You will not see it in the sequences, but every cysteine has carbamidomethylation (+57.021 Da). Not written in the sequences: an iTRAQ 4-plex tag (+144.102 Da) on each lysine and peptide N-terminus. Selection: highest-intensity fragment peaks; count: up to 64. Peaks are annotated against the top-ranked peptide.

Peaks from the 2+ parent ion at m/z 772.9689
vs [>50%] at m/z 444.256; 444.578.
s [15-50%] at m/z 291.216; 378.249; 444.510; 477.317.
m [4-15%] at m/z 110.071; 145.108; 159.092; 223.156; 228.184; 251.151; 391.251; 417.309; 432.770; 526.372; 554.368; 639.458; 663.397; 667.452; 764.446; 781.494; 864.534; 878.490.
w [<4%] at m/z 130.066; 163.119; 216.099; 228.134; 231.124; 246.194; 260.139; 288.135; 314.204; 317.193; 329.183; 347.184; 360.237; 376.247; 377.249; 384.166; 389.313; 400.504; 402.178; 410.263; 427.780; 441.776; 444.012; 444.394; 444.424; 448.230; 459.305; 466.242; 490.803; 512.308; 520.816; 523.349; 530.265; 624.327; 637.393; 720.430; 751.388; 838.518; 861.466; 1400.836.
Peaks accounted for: [(110.071, "Imm-H"), (145.108, "intact tag"), (159.092, "Imm-W"), (291.216, "y1+"), (329.183, "int(INT)"), (360.237, "y2-H2O+"), (378.249, "y2+"), (384.166, "int(NTW-H2O)"), (389.313, "a1+"), (391.251, "b4++"), (402.178, "int(NTW)"), (417.309, "b1+"), (432.770, "b5-H2O++"), (441.776, "b5++"), (459.305, "y3-H2O+"), (466.242, "int(HINT)"), (477.317, "y3+"), (526.372, "a2+"), (554.368, "b2+"), (639.458, "a3+"), (663.397, "y4+"), (667.452, "b3+"), (764.446, "y5+"), (781.494, "b4+"), (861.466, "y6-NH3+"), (864.534, "b5-H2O+"), (878.490, "y6+")]
Peptide call: KHINTWVSK (0.99)
Chemical formula: C63[13C]9H117N18[15N]3O16
Mass error: +2.1 ppm
Share of listed intensity explained: 44%
Backbone bonds with an ion: 8 of 8
From protein: Serpin B9 (SERPINB9, P50453)
Location: 130-138
Organism: Homo sapiens
Observed mass: 1543.923 Da

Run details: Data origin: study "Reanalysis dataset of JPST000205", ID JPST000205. Species sampled: Homo sapiens. The sample was digested using trypsin. The instrument used was LTQ Orbitrap Velos.